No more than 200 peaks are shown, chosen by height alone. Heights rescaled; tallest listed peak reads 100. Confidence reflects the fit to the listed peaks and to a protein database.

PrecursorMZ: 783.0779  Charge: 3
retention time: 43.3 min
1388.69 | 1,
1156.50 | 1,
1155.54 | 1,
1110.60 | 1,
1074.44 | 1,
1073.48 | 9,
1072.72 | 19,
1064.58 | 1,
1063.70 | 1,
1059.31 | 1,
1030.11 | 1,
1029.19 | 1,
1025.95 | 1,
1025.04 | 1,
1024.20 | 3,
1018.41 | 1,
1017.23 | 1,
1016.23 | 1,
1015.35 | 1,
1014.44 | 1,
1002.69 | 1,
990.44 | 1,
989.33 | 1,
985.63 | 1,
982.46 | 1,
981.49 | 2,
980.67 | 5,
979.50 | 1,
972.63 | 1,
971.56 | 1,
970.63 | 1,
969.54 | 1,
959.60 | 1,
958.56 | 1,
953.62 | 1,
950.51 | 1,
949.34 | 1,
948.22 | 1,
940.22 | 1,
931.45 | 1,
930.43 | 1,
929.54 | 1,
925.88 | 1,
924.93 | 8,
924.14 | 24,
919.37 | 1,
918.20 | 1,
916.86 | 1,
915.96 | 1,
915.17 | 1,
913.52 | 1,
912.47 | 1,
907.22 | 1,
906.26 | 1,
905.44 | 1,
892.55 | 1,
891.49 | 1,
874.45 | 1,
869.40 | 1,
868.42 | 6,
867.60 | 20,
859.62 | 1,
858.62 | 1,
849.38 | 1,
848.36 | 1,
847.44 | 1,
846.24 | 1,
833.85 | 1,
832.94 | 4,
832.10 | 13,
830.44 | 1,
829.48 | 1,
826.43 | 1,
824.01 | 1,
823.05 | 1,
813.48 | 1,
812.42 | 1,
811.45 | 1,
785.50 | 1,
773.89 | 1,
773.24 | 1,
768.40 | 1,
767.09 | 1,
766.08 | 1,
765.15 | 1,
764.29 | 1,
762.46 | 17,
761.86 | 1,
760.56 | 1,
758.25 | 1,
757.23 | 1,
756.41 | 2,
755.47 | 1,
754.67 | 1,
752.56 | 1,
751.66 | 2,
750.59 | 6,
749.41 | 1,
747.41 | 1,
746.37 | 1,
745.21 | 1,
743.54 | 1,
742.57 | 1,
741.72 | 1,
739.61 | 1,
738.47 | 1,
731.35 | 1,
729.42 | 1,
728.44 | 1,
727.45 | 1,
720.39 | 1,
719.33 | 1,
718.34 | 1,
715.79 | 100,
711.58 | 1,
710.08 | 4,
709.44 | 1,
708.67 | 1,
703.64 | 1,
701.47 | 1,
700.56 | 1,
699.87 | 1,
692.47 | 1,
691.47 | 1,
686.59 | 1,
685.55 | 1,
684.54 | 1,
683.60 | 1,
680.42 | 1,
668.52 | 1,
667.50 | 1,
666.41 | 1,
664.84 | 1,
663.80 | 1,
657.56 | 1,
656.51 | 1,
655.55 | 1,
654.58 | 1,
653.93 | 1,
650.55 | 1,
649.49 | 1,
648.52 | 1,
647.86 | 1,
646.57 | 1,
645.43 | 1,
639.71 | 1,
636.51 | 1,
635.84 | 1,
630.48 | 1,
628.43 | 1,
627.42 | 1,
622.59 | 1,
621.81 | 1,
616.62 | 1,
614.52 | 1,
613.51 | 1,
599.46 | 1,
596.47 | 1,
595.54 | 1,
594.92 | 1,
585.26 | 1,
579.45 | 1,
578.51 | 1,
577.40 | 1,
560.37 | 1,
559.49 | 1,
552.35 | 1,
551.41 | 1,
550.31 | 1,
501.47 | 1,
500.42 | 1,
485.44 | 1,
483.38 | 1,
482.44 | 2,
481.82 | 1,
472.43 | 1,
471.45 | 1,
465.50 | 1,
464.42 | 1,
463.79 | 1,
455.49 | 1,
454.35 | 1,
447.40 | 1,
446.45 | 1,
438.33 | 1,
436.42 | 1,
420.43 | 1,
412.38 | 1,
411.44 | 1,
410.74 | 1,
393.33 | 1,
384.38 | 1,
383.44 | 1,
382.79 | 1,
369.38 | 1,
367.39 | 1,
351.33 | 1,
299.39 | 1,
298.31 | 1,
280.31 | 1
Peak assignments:
ion	m/z
y14++	750.59
y15++ +Y	832.10
y16++ +A	867.60
y17++ +I	924.14
y18++ +I	980.67
y19++ +S	1024.20
y20++ +P	1072.72
y20+++	715.79
Putative IDs:
- TTPSIIAYTQDGETLVGQPAKR via the M+1 peak (prob. 90%)
Formula: C102H168N28O35; Theoretical neutral mass: 2345.2227 Da; Intensity explained: 64%; Bonds covered: 7 of 21; Stretches of unproven order: T9-R22

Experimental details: Conditions of this sample: material: in vitro translated Nanoluc protein. Protease: trypsin. The mass spectrometer used was LTQ Orbitrap Velos, with CID as the fragmentation method. Fragment m/z values are accurate only to about 0.5.